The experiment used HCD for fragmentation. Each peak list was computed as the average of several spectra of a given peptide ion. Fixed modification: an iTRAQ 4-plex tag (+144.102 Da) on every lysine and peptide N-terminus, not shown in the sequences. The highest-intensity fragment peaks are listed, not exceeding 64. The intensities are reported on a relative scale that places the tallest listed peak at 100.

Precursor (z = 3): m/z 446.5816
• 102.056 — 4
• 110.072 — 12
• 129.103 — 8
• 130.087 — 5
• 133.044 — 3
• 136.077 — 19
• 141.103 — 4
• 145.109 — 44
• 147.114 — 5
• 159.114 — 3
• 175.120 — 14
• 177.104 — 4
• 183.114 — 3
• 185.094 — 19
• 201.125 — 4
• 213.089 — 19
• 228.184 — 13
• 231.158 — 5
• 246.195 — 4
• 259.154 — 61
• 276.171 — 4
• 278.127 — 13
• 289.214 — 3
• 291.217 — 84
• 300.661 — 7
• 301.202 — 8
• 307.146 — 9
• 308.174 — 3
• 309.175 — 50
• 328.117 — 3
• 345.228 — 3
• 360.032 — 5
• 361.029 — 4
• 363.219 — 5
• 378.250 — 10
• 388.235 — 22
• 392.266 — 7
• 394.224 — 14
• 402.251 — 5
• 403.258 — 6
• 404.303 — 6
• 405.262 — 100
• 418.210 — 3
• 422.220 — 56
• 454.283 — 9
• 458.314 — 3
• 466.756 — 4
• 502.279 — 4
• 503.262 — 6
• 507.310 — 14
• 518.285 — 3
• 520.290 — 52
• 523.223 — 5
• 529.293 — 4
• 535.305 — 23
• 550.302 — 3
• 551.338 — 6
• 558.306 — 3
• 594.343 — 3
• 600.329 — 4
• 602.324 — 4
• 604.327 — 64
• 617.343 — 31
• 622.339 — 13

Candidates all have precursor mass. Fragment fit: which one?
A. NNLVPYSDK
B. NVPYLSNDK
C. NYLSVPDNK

C.

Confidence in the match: secure, 99%
Peaks accounted for:
405.262 → y2
291.217 → y1
604.327 → b4-H2O
259.154 → b1
422.220 → b2
520.290 → y3
309.175 → y4^2+
145.109 → intact tag
617.343 → y4
535.305 → b3
388.235 → y2-NH3
185.094 → PD-CO internal
136.077 → imm. Y
213.089 → PD internal
394.224 → a2
507.310 → a3
622.339 → b4
300.661 → y4-NH3^2+
503.262 → y3-NH3
231.158 → a1
502.279 → y3-H2O
201.125 → LS internal
183.114 → LS-H2O internal
594.343 → a4